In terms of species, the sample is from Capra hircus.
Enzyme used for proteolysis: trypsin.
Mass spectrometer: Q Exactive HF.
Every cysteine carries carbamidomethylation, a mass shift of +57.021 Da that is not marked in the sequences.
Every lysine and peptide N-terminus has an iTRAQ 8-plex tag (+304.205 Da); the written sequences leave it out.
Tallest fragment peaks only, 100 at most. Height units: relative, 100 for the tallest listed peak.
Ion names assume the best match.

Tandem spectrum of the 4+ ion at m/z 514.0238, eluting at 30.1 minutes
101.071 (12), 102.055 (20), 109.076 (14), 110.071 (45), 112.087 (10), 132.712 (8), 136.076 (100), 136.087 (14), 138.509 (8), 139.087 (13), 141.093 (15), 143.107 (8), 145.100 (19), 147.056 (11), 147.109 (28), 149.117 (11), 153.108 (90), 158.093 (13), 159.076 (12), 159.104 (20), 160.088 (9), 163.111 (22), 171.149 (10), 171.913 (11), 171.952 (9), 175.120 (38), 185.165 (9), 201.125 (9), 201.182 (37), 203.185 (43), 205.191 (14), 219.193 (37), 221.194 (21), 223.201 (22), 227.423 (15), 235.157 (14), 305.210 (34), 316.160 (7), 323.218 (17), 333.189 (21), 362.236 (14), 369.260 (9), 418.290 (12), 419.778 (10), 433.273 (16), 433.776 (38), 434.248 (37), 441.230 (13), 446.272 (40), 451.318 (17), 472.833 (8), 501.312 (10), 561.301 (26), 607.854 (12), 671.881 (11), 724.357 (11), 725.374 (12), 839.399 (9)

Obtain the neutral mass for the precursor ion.
2052.066 Da, which is the difference m/z − 1.00728 multiplied by 4.

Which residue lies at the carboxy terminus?
R, arginine.

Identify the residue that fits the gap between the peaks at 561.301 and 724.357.
The two peaks differ by 163.056; this matches tyrosine (Y), residue mass 163.063.

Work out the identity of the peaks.
175.120 [y1], 333.189 [y3], 446.272 [y4], 561.301 [y5], 724.357 [y6], 839.399 [y7], 434.248 [b1], 433.776 [b2++], 607.854 [b5++], 158.093 [y1-NH3], 316.160 [y3-NH3], 102.055 [immonium E], 112.087 [immonium R-NH3], 136.076 [immonium Y]

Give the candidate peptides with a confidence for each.
EKYNADYDLSAR - 0.99

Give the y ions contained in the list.
y1, y3, y4, y5, y6 and y7.

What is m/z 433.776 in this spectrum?
The identity of the m/z 433.776 peak is b2++: the first 2 residues (EK), charge 2+.

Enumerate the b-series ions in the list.
b1, b2 and b5.